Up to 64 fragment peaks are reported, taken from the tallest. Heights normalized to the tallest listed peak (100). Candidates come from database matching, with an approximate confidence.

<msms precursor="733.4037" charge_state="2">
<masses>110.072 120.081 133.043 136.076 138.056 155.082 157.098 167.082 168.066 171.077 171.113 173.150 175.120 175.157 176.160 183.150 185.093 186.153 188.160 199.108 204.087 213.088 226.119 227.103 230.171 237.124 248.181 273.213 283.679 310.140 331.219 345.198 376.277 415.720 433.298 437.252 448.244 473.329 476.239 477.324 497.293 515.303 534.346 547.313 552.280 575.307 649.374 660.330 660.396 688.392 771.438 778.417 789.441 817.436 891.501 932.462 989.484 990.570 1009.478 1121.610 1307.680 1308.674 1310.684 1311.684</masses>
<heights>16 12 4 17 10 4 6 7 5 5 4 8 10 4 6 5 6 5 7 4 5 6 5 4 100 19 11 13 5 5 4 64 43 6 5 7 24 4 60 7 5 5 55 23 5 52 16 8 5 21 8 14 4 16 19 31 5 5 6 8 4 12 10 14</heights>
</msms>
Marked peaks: 376.277 y1 | 477.324 y2 | 534.346 y3 | 649.374 y4 | 778.417 y5 | 891.501 y6 | 990.570 y7 | 1121.610 y8 | 345.198 b1 | 476.239 b2 | 575.307 b3 | 688.392 b4 | 817.436 b5 | 932.462 b6 | 989.484 b7 | 437.252 y6-H2O 2+ | 448.244 a2 | 547.313 a3 | 660.396 a4 | 789.441 a5 | 230.171 cleaved tag
Candidate: [+229.1629]-N[+0.9840]MVLQ[+0.9840]N[+0.9840]GTK[+229.1629]
Certainty: 0.99
Modified residues: a TMT 6/10/11-plex tag on the N-terminus, deamidation on N1, deamidation on Q5, deamidation on N6 and a TMT 6/10/11-plex tag on K9 | Formula: C57[13C]8H110N12[15N]2O21S | Error: +2.0 ppm | Matched intensity: 65% | Backbone bonds with an ion: 8 of 8

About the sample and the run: Source species: Mus musculus. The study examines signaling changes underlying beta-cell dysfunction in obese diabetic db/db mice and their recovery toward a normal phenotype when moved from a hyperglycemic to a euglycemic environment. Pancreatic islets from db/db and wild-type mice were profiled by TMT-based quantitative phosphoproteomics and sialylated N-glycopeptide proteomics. Sample conditions: strain: C57BL/6J; material: pancreatic islets.